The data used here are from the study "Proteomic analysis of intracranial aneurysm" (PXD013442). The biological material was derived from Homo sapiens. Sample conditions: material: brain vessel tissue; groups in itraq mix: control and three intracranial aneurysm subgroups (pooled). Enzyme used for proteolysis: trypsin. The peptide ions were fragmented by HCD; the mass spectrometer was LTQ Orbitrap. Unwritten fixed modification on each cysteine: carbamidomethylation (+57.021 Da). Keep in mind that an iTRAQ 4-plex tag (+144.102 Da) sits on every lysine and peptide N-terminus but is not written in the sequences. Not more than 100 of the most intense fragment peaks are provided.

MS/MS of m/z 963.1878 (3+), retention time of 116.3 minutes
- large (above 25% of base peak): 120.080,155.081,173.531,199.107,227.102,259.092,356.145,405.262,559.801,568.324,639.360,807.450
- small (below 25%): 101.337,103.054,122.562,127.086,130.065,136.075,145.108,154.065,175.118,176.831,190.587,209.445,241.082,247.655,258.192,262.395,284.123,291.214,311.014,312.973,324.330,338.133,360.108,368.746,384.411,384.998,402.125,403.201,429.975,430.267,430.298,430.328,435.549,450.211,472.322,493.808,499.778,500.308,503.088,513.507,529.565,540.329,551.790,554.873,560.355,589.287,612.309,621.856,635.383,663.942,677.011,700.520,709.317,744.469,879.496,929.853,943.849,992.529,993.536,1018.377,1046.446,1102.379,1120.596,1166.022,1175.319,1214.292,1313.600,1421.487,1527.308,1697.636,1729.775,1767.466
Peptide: LFYAPAAGGPEELVPIPGNTNYAILR 90%
Modified residues: only the fixed ones
Chemical formula: C132[13C]3H207N32[15N]O37
Precursor mass error: +0.5 ppm
Cleavages seen: 10 of 25
Species: Homo sapiens
Neutral mass: 2886.542 Da
Residues whose order the peaks leave open: P5-A6, A7-G9, P10-I16, P17-N21, A23-L25
Assigned peaks: {"b4": 639.360, "b3": 568.324, "internal-PEE": 356.145, "imm F": 120.080, "y10(2+)": 559.801, "b6": 807.450, "b2": 405.262, "a3": 540.329, "y4": 472.322, "y5": 635.383, "whole tag": 145.108, "b9 M+1": 993.536, "internal-GPE": 284.123, "imm Y": 136.075, "b9": 992.529, "y1": 175.118, "internal-PEE-H2O": 338.133, "b1": 258.192}